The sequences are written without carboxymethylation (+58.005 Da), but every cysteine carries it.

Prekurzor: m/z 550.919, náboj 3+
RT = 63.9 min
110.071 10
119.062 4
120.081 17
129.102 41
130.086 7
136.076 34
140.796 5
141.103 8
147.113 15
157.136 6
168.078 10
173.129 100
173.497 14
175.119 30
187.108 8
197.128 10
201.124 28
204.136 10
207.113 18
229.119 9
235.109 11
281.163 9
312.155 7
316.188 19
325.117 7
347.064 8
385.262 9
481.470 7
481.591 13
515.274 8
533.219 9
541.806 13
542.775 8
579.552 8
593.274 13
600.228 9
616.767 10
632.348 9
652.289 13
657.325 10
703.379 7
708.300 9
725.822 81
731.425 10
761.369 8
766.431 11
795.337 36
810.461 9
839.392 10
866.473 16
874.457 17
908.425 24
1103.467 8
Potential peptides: unassigned
Measured neutral mass: 1649.735 Da

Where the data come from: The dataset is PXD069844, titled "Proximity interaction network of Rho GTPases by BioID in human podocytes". The sample material stems from Homo sapiens. Sample conditions: material: immortalized podocytes, streptavidin pulldown; treatment: BioID bait Cdc42; genotype: wild type. For digestion, trypsin was used. The instrument in this experiment was Orbitrap Fusion.